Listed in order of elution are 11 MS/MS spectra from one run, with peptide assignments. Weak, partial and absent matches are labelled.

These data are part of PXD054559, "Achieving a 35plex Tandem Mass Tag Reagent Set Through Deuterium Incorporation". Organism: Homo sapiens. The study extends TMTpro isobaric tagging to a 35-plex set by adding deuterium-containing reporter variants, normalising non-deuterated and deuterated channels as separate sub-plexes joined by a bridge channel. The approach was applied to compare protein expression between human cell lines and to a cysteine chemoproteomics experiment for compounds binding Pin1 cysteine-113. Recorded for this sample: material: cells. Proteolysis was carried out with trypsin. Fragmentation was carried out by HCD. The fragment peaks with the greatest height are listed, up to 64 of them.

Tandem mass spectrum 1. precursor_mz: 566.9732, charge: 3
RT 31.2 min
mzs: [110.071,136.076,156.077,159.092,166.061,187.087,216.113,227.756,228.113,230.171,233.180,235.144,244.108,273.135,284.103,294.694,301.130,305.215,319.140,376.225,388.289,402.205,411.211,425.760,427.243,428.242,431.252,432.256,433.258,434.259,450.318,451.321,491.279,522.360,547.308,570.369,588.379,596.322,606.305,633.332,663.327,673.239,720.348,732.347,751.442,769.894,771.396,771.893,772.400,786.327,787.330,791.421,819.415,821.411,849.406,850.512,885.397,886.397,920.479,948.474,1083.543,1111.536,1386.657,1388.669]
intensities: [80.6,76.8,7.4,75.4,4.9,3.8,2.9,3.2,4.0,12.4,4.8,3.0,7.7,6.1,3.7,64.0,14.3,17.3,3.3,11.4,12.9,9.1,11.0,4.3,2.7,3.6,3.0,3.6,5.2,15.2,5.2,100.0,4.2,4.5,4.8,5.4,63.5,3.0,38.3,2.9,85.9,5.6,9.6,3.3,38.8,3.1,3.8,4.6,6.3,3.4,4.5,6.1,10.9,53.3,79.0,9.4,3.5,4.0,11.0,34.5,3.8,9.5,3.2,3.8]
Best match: [TMTpro]-EGDGWVYHK[TMTpro]
Posterior probability: 0.99
Mods: a TMTpro tag on the N-terminus and a TMTpro tag on K9 | Precursor error: -2.6 ppm | Intensity explained: 83% | Bond coverage: 8 of 8 | Residues whose order the peaks leave open: none
What each peak is: immonium H (110.071), immonium Y (136.076), immonium W (159.092), internal GW-CO (216.113), internal GW (244.108), internal YH-CO (273.135), y2++ (294.694), internal YH (301.130), tag ion (305.215), y3++ (376.225), y4++ (425.760), b1 (434.259), y1 (451.321), b2 (491.279), y6++ (547.308), y2-H2O (570.369), y2 (588.379), b3 (606.305), y8++ (633.332), b4 (663.327), y3 (751.442), a5 (821.411), b5 (849.406), y4 (850.512), a6 (920.479), b6 (948.474), a7 (1083.543), b7 (1111.536)

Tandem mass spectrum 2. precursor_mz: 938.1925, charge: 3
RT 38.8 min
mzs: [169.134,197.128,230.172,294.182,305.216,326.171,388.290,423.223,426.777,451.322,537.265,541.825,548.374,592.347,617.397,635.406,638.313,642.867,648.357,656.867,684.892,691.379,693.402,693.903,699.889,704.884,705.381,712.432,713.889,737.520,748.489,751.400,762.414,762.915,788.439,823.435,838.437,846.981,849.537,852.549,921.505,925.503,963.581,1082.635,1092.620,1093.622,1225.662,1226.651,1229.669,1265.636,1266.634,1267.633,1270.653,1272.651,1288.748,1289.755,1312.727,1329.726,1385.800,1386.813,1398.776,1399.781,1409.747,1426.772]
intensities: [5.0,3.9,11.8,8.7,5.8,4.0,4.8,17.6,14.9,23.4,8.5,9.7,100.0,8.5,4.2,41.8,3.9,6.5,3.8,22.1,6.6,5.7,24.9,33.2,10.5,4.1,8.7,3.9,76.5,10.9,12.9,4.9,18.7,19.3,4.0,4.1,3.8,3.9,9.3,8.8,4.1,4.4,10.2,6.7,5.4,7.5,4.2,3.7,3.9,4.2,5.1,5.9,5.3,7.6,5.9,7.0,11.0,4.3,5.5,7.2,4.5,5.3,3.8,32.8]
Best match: [TMTpro]-K[TMTpro]DTETENPPVENTLSPK[TMTpro] via the M+1 peak
Posterior probability: 0.99
Mods: a TMTpro tag on the N-terminus, a TMTpro tag on K1 and a TMTpro tag on K17 | Intensity explained: 84% | Bond coverage: 14 of 16 | Residues whose order the peaks leave open: T3-E4, P9-V10
What each peak is: internal PV-CO (169.134), internal PV (197.128), internal PPV (294.182), tag ion (305.216), internal PVE (326.171), internal PPVE (423.223), b2++ (426.777), y1 (451.322), internal PPVEN (537.265), b4++ (541.825), y2 (548.374), b5++ (592.347), y3-H2O (617.397), y3 (635.406), internal PPVENT (638.313), b6-NH3++ (648.357), b6++ (656.867), y10-NH3++ (684.892), y10++ (693.402), y10++ isotope (693.903), b7-H2O++ (704.884), b7-NH3++ (705.381), b7++ (713.889), b1 (737.520), y4 (748.489), b8++ (762.414), b8++ isotope (762.915), y5 (849.537), b2 (852.549), y6 (963.581), b4 (1082.635), y7 (1092.620), y7 isotope (1093.622), y9 (1288.748), y9 isotope (1289.755), b6 (1312.727), y10 (1385.800), y10 isotope (1386.813), a7 (1398.776), a7 isotope (1399.781), b7-NH3 (1409.747), b7 (1426.772)

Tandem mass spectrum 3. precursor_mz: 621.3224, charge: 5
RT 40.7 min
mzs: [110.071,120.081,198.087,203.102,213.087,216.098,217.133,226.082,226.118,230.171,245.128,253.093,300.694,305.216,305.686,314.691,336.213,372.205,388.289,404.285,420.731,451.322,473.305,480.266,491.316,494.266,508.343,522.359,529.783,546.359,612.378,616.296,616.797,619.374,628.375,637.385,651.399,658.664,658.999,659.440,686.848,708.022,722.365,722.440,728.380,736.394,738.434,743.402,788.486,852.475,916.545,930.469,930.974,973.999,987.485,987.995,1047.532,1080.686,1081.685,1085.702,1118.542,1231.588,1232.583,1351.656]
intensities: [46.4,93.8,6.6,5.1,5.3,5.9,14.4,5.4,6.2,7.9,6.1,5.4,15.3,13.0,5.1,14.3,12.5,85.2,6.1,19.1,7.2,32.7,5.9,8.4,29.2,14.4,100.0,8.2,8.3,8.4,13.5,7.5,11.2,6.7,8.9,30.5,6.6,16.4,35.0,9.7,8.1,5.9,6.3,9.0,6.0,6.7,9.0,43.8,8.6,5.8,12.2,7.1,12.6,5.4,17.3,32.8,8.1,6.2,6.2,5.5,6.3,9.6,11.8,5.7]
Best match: [TMTpro]-VSHDPFAQQRPYENFQNTEGK[TMTpro] via the M+2 peak
Posterior probability: 0.90
Mods: a TMTpro tag on the N-terminus and a TMTpro tag on K21 | Intensity explained: 75% | Bond coverage: 14 of 20 | Residues whose order the peaks leave open: Q8-E13, F15-Q16
What each peak is: immonium H (110.071), immonium F (120.081), internal NT-H2O (198.087), internal DP (213.087), internal NT (216.098), internal PF-CO (217.133), internal PF (245.128), internal HD (253.093), tag ion (305.216), b3-H2O++ (305.686), b3++ (314.691), b4++ (372.205), b1 (404.285), b5++ (420.731), y1 (451.322), b2-H2O (473.305), b2 (491.316), b6++ (494.266), y2 (508.343), b7++ (529.783), y3-H2O (619.374), b3 (628.375), y3 (637.385), b14+++ (658.664), b14+++ isotope (658.999), internal PFAQQR (728.380), y4 (738.434), b4 (743.402), y5 (852.475), b13++ (930.469), b13++ isotope (930.974), b14++ (987.485), b14++ isotope (987.995)

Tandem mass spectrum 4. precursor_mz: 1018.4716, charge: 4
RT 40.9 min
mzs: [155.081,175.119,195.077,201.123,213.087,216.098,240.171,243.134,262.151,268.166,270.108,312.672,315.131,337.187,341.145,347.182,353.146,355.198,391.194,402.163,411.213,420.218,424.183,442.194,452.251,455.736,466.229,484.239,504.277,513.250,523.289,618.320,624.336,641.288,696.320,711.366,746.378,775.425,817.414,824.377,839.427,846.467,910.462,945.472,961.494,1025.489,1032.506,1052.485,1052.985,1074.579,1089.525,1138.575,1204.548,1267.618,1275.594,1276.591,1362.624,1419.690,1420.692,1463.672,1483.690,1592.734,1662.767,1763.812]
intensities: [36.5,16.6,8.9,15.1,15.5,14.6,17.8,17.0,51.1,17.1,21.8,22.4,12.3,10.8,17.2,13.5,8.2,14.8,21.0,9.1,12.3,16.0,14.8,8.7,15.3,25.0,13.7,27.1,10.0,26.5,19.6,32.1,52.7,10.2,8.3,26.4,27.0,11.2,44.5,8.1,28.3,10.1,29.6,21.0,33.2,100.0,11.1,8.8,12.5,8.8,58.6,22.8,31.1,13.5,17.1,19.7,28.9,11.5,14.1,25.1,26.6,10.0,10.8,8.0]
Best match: [TMTpro]-M[Oxidation]ATSQADIETDPGISEPDGATAQTSADGSQAQNLESR via the M+1 peak
Posterior probability: 0.98
Mods: a TMTpro tag on the N-terminus and oxidation on M1 | Intensity explained: 83% | Bond coverage: 27 of 36 | Residues whose order the peaks leave open: T10-D11, P12-E16, P17-A20, A22-Q23
What each peak is: internal PG (155.081), y1 (175.119), internal IS (201.123), internal DP (213.087), internal SQ (216.098), internal IE (243.134), y2 (262.151), internal PGI (268.166), internal DPG (270.108), internal QAD (315.131), internal PDGA (341.145), internal PGIS (355.198), y3 (391.194), internal SQAD (402.163), internal PDGAT (442.194), b1 (452.251), internal PGISE (484.239), y4 (504.277), b2 (523.289), y5 (618.320), b3 (624.336), b4 (711.366), y6 (746.378), b5-CH4SO (775.425), y7 (817.414), b5 (839.427), b6-CH4SO (846.467), b6 (910.462), y8 (945.472), b7-CH4SO (961.494), b7 (1025.489), y9 (1032.506), y21++ (1052.485), y21++ isotope (1052.985), b8-CH4SO (1074.579), y10 (1089.525), b8 (1138.575), y11 (1204.548), b9 (1267.618), y12 (1275.594), y12 isotope (1276.591), y13 (1362.624), b11-CH4SO (1419.690), b11-CH4SO isotope (1420.692), y14 (1463.672), b11 (1483.690), y16 (1662.767), y17 (1763.812)

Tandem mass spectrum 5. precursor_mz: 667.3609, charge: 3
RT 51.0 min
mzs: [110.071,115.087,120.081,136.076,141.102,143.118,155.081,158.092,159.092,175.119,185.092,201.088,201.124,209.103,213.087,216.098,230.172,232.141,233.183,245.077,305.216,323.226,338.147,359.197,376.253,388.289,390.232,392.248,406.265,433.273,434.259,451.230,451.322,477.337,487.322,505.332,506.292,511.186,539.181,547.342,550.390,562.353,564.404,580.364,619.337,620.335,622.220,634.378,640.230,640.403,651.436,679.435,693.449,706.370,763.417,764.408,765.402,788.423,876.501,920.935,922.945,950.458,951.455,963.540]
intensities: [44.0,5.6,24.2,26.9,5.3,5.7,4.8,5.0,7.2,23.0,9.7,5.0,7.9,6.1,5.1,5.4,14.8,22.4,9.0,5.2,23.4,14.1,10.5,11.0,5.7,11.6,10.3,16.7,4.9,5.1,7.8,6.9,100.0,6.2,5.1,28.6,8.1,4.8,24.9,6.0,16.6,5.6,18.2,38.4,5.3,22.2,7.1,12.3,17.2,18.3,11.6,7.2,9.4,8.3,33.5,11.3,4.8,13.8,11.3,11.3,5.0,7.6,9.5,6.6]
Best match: AHELIEAEGIEDIEK[TMTpro]
Posterior probability: 0.90
Mods: a TMTpro tag on K15 | Precursor error: +8.7 ppm | Intensity explained: 29% | Bond coverage: 7 of 14 | Residues whose order the peaks leave open: A1-H2, I5-G9, I10-D12
What each peak is: immonium H (110.071), b2 (209.103), tag ion (305.216), b3 (338.147), b4 (451.230), y1 (451.322), y2-H2O (562.353), y2 (580.364), y3 (693.449), b9 (950.458)

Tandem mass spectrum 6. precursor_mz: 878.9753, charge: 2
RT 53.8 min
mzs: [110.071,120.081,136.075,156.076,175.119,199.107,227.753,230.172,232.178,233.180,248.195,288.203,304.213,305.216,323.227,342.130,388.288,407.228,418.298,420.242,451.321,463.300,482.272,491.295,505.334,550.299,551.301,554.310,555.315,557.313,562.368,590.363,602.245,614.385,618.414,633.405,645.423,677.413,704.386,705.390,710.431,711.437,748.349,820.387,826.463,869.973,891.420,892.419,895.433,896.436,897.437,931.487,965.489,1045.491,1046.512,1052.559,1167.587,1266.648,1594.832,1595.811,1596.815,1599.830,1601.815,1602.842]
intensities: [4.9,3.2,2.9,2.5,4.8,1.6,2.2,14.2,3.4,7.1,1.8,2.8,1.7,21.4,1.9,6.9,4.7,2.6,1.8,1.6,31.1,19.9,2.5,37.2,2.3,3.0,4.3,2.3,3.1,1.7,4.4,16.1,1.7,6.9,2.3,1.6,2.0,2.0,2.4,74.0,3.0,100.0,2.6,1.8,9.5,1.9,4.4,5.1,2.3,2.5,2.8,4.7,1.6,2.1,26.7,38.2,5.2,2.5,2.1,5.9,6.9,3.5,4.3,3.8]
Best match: [TMTpro]-WVDPEDPYK[TMTpro]
Posterior probability: 0.99
Mods: a TMTpro tag on the N-terminus and a TMTpro tag on K9 | Precursor error: +1.8 ppm | Intensity explained: 74% | Bond coverage: 7 of 8 | Residues whose order the peaks leave open: P4-E5
What each peak is: immonium Y (136.075), tag ion (305.216), internal DPE (342.130), y1 (451.321), a1 (463.300), b1 (491.295), a2 (562.368), b2 (590.363), internal PEDPY (602.245), y2 (614.385), b3 (705.390), y3 (711.437), y4 (826.463), precursor-H2O++ (869.973), b5 (931.487), b6 (1046.512), y6 (1052.559), y7 (1167.587), y8 (1266.648)

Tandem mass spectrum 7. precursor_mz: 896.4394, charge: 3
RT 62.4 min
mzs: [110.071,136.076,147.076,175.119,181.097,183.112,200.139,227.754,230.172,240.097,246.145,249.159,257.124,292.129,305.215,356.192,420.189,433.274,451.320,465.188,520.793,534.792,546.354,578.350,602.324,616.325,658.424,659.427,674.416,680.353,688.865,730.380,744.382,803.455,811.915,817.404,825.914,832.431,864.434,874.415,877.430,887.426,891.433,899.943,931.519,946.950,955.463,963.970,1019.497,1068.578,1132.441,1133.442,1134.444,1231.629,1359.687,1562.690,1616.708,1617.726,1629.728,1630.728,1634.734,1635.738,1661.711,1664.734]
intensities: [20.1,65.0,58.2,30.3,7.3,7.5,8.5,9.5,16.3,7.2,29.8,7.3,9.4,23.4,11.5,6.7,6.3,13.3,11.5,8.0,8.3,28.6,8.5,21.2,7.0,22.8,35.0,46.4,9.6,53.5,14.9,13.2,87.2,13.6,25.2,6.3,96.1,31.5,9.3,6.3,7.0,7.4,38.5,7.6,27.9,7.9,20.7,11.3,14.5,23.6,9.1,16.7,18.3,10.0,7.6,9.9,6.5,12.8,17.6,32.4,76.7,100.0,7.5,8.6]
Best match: [TMTpro]-QLQEQHYQQYMQQLYQVQ
Posterior probability: 0.90
Mods: a TMTpro tag on the N-terminus | Precursor error: -6.3 ppm | Intensity explained: 51% | Bond coverage: 15 of 17 | Residues whose order the peaks leave open: L14-Q16
What each peak is: immonium H (110.071), immonium Y (136.076), y1 (147.076), y2 (246.145), internal QQ (257.124), internal YQ (292.129), tag ion (305.215), y3-H2O (356.192), internal YQQ (420.189), b1 (433.274), b6++ (534.792), b2 (546.354), b7++ (616.325), b3 (674.416), b8++ (680.353), b9++ (744.382), b4 (803.455), b10-NH3++ (817.404), b10++ (825.914), b11++ (891.433), b5 (931.519), b12-NH3++ (946.950), b12++ (955.463), b13++ (1019.497), b6 (1068.578), b7 (1231.629), b8 (1359.687)

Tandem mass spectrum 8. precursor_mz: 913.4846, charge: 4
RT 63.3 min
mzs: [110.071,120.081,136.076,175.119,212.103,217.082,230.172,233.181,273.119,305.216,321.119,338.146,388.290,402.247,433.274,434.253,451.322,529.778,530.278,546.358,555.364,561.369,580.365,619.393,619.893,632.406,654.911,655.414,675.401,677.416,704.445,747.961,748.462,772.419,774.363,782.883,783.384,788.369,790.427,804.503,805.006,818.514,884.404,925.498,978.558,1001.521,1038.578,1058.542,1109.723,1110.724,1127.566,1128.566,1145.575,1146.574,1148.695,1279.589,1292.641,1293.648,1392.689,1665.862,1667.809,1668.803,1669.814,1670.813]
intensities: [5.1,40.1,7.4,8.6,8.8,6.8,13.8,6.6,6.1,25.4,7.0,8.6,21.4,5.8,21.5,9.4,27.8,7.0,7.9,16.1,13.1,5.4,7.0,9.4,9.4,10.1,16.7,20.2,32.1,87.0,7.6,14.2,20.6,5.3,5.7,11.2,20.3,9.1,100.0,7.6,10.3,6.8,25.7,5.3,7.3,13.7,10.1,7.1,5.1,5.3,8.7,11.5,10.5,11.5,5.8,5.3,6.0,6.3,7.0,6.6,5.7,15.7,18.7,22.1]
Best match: [TMTpro]-QLEDPNGSFSNAEMSELSVAQK[TMTpro]PEK[TMTpro] via the M+3 peak
Posterior probability: 0.98
Mods: a TMTpro tag on the N-terminus, a TMTpro tag on K22 and a TMTpro tag on K25 | Intensity explained: 67% | Bond coverage: 17 of 24 | Residues whose order the peaks leave open: P5-N6, S10-E16
What each peak is: immonium F (120.081), internal PN (212.103), internal SE (217.082), internal SNA (273.119), tag ion (305.216), b1 (433.274), y1 (451.322), b2 (546.358), y4++ (555.364), internal QK[TMTpro] (561.369), y2 (580.365), y5++ (619.393), y5++ isotope (619.893), internal AQK[TMTpro] (632.406), y6++ (654.911), y6++ isotope (655.414), b3 (675.401), y3 (677.416), y7++ (704.445), y8++ (747.961), y8++ isotope (748.462), b4-H2O (772.419), b4 (790.427), y9++ (804.503), y9++ isotope (805.006), b6 (1001.521), b7 (1058.542), y4 (1109.723), y4 isotope (1110.724), b8-H2O (1127.566), b8-H2O isotope (1128.566), b8 (1145.575), b8 isotope (1146.574), b9 (1292.641), b9 isotope (1293.648)

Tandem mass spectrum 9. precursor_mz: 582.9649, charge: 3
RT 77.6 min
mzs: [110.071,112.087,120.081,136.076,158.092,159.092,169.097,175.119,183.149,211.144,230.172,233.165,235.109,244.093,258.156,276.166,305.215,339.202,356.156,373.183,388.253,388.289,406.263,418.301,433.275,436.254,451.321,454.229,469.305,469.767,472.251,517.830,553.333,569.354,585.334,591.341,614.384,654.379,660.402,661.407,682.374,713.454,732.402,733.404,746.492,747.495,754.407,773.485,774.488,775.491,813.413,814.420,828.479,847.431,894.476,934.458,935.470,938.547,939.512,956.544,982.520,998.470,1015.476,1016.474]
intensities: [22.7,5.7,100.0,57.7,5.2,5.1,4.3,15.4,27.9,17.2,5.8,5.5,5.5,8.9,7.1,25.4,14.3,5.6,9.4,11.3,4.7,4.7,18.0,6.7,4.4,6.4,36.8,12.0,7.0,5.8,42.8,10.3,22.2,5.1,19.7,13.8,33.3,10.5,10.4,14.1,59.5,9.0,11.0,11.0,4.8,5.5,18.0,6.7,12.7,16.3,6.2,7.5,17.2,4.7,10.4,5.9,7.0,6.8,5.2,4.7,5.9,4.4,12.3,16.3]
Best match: [TMTpro]-TFEMSDFIVD[Dehydrated]TR
Posterior probability: 0.75
Close rivals: [TMTpro]-TFEMSDFIVDT[Dehydrated]R [0.10]
Too few site-determining ions to place the modification firmly.
What each peak is (first sequence): immonium R-NH3 (112.087), immonium F (120.081), y1-NH3 (158.092), y1 (175.119), y2-H2O (258.156), y2 (276.166), tag ion (305.215), y3-NH3 (356.156), y3 (373.183), b1 (406.263), y4 (472.251), b2 (553.333), y5 (585.334), a3 (654.379), b3 (682.374), y6 (732.402), b4 (813.413), y7 (847.431), y8 (934.458), b6 (1015.476)

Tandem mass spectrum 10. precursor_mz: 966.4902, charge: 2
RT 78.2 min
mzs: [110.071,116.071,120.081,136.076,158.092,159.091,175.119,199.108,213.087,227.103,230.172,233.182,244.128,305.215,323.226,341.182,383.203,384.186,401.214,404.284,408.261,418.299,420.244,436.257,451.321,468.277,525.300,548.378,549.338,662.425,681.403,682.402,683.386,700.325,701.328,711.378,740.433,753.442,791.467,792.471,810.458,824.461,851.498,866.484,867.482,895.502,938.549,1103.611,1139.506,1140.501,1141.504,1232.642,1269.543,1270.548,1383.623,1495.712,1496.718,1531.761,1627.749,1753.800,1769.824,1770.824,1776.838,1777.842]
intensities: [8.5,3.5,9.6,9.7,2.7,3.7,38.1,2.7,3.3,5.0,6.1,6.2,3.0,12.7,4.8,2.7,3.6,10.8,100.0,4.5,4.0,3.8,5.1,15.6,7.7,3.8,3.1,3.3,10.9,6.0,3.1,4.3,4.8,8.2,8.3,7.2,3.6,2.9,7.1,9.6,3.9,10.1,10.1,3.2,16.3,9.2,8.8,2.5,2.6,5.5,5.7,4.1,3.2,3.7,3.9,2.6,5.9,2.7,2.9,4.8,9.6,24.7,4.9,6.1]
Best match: [TMTpro]-MLIEFYESPDPER via the M+2 peak
Posterior probability: 0.99
Mods: a TMTpro tag on the N-terminus | Intensity explained: 56% | Bond coverage: 8 of 12 | Residues whose order the peaks leave open: Y6-E7, S8-D10, P11-E12
What each peak is: immonium F (120.081), immonium Y (136.076), y1-NH3 (158.092), y1 (175.119), internal PE-CO (199.108), internal PD (213.087), internal PE (227.103), tag ion (305.215), y3-H2O (383.203), y3-NH3 (384.186), y3 (401.214), a1 (408.261), b1 (436.257), b2 (549.338), b3 (662.425), y6 (700.325), y6 isotope (701.328), b4 (791.467), b4 isotope (792.471), b5 (938.549), y9 (1139.506), y9 isotope (1140.501), y9 2nd isotope (1141.504)

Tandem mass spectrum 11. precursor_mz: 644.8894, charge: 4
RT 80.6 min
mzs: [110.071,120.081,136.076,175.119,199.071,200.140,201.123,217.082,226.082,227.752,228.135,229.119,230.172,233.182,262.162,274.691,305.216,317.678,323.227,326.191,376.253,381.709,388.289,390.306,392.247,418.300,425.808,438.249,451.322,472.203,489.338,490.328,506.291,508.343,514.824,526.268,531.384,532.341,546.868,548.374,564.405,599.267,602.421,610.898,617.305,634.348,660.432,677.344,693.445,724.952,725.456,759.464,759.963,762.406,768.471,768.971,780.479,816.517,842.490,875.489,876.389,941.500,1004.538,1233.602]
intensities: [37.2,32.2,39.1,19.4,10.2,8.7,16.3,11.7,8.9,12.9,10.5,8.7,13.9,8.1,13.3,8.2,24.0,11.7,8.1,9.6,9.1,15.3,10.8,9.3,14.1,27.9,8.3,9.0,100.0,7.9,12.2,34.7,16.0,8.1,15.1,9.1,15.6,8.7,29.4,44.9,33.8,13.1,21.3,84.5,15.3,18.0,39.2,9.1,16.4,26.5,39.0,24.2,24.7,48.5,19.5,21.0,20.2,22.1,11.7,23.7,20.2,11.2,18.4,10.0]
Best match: [TMTpro]-K[TMTpro]LELQVESM[Oxidation]LSEIK[TMTpro] via the M+1 peak
Posterior probability: 0.99
Mods: a TMTpro tag on the N-terminus, a TMTpro tag on K1, oxidation on M9 and a TMTpro tag on K14 | Intensity explained: 42% | Bond coverage: 11 of 13 | Residues whose order the peaks leave open: K1-L2, M9-L10
What each peak is: tag ion (305.216), b2++ (425.808), y1 (451.322), b3++ (490.328), b4++ (546.868), y2 (564.405), b5++ (610.898), b6++ (660.432), y3 (693.445), b7++ (724.952), b7++ isotope (725.456), b8-H2O++ (759.464), b8-NH3++ (759.963), b8++ (768.471), b8++ isotope (768.971), y4 (780.479)